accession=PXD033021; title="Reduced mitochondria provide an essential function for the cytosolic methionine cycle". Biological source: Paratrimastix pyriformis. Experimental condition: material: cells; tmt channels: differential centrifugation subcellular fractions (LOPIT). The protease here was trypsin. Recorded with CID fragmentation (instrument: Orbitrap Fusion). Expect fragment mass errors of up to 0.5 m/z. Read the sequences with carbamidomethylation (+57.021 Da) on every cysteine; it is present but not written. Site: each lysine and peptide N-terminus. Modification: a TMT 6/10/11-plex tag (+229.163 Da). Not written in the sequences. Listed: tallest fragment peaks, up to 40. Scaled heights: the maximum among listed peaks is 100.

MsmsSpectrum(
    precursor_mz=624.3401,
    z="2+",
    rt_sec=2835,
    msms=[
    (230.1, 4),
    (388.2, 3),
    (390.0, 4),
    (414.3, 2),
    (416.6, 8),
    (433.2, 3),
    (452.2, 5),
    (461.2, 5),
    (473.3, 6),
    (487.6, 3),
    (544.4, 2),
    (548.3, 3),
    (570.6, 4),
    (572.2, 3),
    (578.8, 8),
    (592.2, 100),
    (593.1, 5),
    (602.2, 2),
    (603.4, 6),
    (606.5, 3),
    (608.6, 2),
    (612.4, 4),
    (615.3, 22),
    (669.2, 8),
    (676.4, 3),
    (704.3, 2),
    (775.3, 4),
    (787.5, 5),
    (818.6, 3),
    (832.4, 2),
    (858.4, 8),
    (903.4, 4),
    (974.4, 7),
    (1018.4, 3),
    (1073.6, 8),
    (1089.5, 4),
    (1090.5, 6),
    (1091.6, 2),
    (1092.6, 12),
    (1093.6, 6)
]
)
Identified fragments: 390.0: b1+, 473.3: y4+, 544.4: y5+, 548.3: b3+, 615.3: prec-H2O++, 704.3: b5+, 775.3: b6+, 858.4: y9+, 903.4: b7+, 974.4: b8+, 1073.6: b9+
Candidate sequences:
1) CSAGVAQAVR	0.95
Chemical formula: C48[13C]4H91N16[15N]O16S; Theoretical neutral mass: 1246.6655 Da; Error: +0.1 ppm; Matched intensity: 24%; Backbone bonds with an ion: 7 of 9; Taxon: Paratrimastix pyriformis; Measured neutral mass: 1246.666 Da